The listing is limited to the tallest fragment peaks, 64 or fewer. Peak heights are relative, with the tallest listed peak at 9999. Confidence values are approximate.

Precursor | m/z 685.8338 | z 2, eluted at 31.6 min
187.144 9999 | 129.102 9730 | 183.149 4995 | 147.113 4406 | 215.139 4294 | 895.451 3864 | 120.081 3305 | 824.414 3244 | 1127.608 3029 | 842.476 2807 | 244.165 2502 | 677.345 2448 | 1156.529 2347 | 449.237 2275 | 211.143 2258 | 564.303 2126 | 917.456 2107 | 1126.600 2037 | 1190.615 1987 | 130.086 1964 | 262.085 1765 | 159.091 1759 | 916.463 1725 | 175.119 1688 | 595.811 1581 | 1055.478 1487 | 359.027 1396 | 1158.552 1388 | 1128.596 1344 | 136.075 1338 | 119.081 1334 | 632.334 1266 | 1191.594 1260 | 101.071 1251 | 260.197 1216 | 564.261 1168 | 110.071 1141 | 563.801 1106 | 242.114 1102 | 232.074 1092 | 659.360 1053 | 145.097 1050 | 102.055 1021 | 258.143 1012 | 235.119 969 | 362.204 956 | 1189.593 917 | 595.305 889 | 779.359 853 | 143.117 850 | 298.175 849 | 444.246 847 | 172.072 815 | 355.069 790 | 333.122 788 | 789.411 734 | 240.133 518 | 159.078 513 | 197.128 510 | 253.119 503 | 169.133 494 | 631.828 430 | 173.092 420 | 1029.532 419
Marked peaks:
120.081 imm(F)
129.102 y1-H2O+
130.086 y1-NH3+
147.113 y1+
187.144 a2+
197.128 b2-H2O+
215.139 b2+
298.175 b3-H2O+
333.122 int TC(+57.02)A
362.204 y4+
449.237 y5+
564.261 y6+
677.345 y7+
824.414 y8+
895.451 y9+
1055.478 y10+
1156.529 y11+
Peptide candidates:
  TLTC(+57.02)AFLDSGGTK 0.99
Elemental formula: C58H95N15O21S | Explained intensity: 46% | Protein: Serine-protein kinase ATM (ATM, Q13315) | Protein positions: 1808-1820 | Taxon: Homo sapiens | Order not fixed by the main ion series: T1-L2, G10-T12

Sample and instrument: Sample origin: Homo sapiens. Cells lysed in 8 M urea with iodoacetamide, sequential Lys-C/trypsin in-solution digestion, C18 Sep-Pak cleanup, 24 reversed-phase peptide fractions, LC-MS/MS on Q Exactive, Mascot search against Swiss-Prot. Fragmentation by HCD.